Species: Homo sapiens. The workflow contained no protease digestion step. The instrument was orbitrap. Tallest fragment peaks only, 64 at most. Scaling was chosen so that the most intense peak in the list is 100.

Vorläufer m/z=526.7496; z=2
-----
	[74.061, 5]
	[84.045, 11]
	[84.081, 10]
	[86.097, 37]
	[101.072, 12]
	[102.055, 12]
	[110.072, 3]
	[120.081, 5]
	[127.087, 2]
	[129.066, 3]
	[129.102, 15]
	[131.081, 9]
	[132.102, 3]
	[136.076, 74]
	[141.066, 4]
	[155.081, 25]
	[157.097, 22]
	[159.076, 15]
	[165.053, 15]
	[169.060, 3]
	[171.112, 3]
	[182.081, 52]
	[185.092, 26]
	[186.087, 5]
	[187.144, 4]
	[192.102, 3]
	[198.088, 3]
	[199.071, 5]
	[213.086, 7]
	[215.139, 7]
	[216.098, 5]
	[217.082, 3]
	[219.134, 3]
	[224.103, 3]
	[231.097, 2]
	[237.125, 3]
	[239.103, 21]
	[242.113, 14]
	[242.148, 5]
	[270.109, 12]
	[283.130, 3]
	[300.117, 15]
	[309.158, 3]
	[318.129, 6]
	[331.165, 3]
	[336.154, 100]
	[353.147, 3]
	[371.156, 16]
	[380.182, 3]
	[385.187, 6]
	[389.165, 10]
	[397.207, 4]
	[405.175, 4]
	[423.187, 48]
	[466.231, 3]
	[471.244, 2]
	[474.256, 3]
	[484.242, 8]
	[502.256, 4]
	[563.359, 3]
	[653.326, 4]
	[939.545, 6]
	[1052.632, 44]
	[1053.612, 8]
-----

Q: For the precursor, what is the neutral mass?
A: 1051.485 Da. Working: subtract the proton mass 1.00728 from the m/z, then multiply by 2.

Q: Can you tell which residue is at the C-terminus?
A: Tyrosine, written Y.

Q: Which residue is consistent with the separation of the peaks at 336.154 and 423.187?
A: Subtraction gives 87.033, which matches the residue mass of serine (S) (87.032).

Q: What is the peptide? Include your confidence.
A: ASETLQSPGY
Match probability: 0.99
Also possible: none

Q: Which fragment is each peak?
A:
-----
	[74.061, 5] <Imm-T>
	[84.045, 11] <Imm-E-H2O>
	[84.081, 10] <unknown>
	[86.097, 37] <Imm-L/I>
	[101.072, 12] <Imm-Q>
	[102.055, 12] <Imm-E>
	[110.072, 3] <unknown>
	[120.081, 5] <unknown>
	[127.087, 2] <PG-CO internal>
	[129.066, 3] <unknown>
	[129.102, 15] <unknown>
	[131.081, 9] <a2>
	[132.102, 3] <unknown>
	[136.076, 74] <Imm-Y>
	[141.066, 4] <b2-H2O>
	[155.081, 25] <PG internal>
	[157.097, 22] <SP-CO internal>
	[159.076, 15] <b2>
	[165.053, 15] <unknown>
	[169.060, 3] <unknown>
	[171.112, 3] <unknown>
	[182.081, 52] <y1>
	[185.092, 26] <SP internal>
	[186.087, 5] <unknown>
	[187.144, 4] <TL-CO internal>
	[192.102, 3] <unknown>
	[198.088, 3] <QS-H2O internal>
	[199.071, 5] <SE-H2O internal>
	[213.086, 7] <ET-H2O internal>
	[215.139, 7] <TL internal>
	[216.098, 5] <QS internal>
	[217.082, 3] <SE internal>
	[219.134, 3] <unknown>
	[224.103, 3] <SPG-H2O internal>
	[231.097, 2] <ET internal>
	[237.125, 3] <unknown>
	[239.103, 21] <y2>
	[242.113, 14] <SPG internal>
	[242.148, 5] <LQ internal>
	[270.109, 12] <b3-H2O>
	[283.130, 3] <unknown>
	[300.117, 15] <SET-H2O internal>
	[309.158, 3] <unknown>
	[318.129, 6] <SET internal>
	[331.165, 3] <unknown>
	[336.154, 100] <y3>
	[353.147, 3] <unknown>
	[371.156, 16] <b4-H2O>
	[380.182, 3] <unknown>
	[385.187, 6] <unknown>
	[389.165, 10] <b4>
	[397.207, 4] <unknown>
	[405.175, 4] <y4-H2O>
	[423.187, 48] <y4>
	[466.231, 3] <unknown>
	[471.244, 2] <unknown>
	[474.256, 3] <unknown>
	[484.242, 8] <b5-H2O>
	[502.256, 4] <unknown>
	[563.359, 3] <unknown>
	[653.326, 4] <unknown>
	[939.545, 6] <unknown>
	[1052.632, 44] <unknown>
	[1053.612, 8] <unknown>
-----

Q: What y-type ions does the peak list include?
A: y1, y2, y3 and y4.